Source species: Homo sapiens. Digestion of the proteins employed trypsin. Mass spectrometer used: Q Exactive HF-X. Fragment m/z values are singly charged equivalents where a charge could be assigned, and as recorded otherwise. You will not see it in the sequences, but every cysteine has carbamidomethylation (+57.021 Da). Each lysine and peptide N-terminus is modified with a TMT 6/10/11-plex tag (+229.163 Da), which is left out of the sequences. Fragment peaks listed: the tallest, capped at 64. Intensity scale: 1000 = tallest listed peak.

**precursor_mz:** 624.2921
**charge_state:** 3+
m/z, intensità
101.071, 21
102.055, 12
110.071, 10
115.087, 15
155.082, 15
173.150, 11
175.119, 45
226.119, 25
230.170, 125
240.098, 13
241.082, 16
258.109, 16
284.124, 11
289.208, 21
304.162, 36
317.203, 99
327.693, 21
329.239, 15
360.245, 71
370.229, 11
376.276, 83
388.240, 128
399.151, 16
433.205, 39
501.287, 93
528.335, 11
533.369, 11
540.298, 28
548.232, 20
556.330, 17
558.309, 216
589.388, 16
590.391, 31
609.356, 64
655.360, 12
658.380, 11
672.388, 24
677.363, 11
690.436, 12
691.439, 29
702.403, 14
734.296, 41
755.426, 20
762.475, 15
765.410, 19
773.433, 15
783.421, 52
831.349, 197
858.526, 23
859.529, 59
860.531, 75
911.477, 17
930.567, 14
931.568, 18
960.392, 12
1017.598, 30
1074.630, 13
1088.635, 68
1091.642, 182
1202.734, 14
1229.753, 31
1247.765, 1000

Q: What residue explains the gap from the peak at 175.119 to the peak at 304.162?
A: Gap: 129.043 | Match: glutamate (E) | Residue mass: 129.043

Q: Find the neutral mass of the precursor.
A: Neutral mass: 1869.854 Da; formula: (m/z − 1.00728) × 3.

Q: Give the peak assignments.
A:
101.071 → imm(Q)
102.055 → imm(E)
175.119 → y(1)
230.170 → tag ion
284.124 → internal-EPG
304.162 → y(2)
329.239 → b(1)
399.151 → internal-PGED
433.205 → y(3)
501.287 → b(3)
540.298 → b(4)-18
548.232 → y(4)
558.309 → b(4)
655.360 → b(5)
734.296 → y(6)
755.426 → a(6)
765.410 → b(6)-18
783.421 → b(6)
831.349 → y(7)
911.477 → b(7)
960.392 → y(8)

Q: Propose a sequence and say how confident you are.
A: VGDGPQQEPGEDEER
Estimated confidence: 99%

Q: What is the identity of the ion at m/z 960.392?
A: m/z: 960.392 | Ion: y(8) | Description: the last 8 residues (EPGEDEER), charge 1+

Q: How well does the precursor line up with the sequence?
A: The expected m/z is 624.2921, making the error +0.1 ppm.

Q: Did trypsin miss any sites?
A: Count: 0.

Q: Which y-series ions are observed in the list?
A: y1, y2, y3, y4, y6, y7 and y8.